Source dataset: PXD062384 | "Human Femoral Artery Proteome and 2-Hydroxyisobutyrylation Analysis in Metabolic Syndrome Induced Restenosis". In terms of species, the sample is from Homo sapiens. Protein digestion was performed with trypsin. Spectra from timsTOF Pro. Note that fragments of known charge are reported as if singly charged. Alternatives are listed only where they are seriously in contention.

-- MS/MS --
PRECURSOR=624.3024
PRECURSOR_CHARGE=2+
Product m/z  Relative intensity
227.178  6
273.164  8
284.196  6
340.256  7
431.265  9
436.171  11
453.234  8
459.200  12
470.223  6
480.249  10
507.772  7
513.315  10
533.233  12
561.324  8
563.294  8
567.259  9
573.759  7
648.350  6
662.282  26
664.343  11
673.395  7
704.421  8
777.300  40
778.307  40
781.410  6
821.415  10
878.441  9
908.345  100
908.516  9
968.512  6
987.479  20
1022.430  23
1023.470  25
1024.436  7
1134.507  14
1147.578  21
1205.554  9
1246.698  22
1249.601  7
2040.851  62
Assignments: 533.233 (y4); 662.282 (y5 +E); 777.300 (y6 +D); 908.345 (y7 +M); 1134.507 (y9 +LL); 227.178 (b2 +IL); 340.256 (b3 +L); 778.307 (y6 iso1)
Top candidate: ILLMDEDQDR
Estimated confidence: high
Modified residues: none
Elemental formula: C51H86N14O20S
Theoretical neutral mass: 1246.5864 Da
Error: +3.1 ppm
Matched intensity: 39%
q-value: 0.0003
Order not shown by the fragments: D7-R10